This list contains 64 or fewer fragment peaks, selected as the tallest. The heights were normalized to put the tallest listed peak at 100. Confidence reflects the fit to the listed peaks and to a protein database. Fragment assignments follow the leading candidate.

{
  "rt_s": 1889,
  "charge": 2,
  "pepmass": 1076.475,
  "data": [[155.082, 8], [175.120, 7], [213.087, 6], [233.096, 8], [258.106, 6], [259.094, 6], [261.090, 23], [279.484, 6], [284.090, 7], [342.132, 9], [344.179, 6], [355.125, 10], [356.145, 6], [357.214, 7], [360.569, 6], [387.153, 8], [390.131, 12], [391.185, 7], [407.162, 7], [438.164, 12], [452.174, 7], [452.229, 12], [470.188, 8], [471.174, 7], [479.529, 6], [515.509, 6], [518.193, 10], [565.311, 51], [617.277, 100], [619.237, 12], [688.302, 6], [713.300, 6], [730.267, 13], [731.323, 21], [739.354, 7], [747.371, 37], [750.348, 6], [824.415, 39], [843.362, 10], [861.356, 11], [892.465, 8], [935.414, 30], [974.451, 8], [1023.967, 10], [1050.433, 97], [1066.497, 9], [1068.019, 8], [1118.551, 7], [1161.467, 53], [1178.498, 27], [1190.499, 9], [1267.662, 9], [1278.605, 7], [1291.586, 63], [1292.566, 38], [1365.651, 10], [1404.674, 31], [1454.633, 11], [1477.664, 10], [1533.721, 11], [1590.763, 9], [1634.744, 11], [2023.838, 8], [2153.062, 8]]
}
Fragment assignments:
- 617.277: y5
- 1050.433: y9
- 1291.586: y11
- 1161.467: y10-NH3
- 1404.674: y12
- 935.414: y8
- 1178.498: y10
- 261.090: b2
- 731.323: y6
- 730.267: b6-H2O
- 390.131: b3
- 619.237: b5
- 861.356: b7
- 1634.744: y14
- 1533.721: y13
- 518.193: b4
- 843.362: b7-H2O
- 387.153: int EEQ
- 470.188: int NPEE
- 974.451: b8
- 233.096: a2
- 471.174: int PEED
- 391.185: y3
- 344.179: int TEI
- 258.106: int EQ
- 713.300: y6-H2O
- 356.145: int PEE
- 259.094: int EE
Best hit: MEEQTEILQN[Deamidated]GFNPEEDK
Assignment confidence: 0.99
Mods: deamidation on N10
Molecular formula: C90H138N22O37S
Theoretical neutral mass: 2150.9314 Da
Explained intensity: 59%
Bond coverage: 12 of 17
Organism: Homo sapiens
Residues whose order the peaks leave open: M1-E2, G11-F12, P14-E15, E16-K18

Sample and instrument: organism=Homo sapiens. The data were collected using HCD fragmentation.